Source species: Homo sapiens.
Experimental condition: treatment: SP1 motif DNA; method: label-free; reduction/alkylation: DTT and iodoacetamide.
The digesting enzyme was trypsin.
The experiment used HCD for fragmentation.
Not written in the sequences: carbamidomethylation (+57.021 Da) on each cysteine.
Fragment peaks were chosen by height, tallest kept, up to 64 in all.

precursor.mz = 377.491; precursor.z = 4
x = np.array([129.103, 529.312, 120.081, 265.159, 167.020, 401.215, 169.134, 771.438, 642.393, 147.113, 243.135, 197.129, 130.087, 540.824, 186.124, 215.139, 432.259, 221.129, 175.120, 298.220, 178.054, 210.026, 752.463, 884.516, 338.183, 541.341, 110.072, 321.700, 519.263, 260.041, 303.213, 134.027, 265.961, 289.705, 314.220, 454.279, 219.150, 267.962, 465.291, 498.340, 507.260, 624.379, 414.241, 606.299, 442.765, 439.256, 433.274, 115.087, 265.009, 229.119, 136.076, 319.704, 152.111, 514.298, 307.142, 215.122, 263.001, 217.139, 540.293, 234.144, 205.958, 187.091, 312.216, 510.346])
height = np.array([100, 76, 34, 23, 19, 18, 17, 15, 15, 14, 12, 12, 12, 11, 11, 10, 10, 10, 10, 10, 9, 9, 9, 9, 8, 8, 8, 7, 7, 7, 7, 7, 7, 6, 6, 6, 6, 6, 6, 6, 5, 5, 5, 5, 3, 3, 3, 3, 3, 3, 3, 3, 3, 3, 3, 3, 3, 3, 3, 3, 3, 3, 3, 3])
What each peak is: 147.113 [y1]; 303.213 [y2]; 152.111 [y2++]; 432.259 [y3]; 529.312 [y4]; 265.159 [y4++]; 642.393 [y5]; 321.700 [y5++]; 771.438 [y6]; 884.516 [y7]; 442.765 [y7++]; 540.824 [y9++]; 465.291 [y12+++]; 312.216 [b6++]; 433.274 [b8++]; 454.279 [b12+++]; 129.103 [y1-H2O]; 130.087 [y1-NH3]; 414.241 [y3-H2O]; 624.379 [y5-H2O]; 314.220 [int(KGK)]; 439.256 [int(PVLE)]
Leading candidate: IKGKPVLELPERK, confident
PTMs: none | Calculated mass: 1505.9293 Da | Explained intensity: 52% | Cleavages seen: 9 of 12 | Source protein: Helicase-like transcription factor (HLTF, Q14527) | Species: Homo sapiens | Stretches of unproven order: K2-K4, P5-V6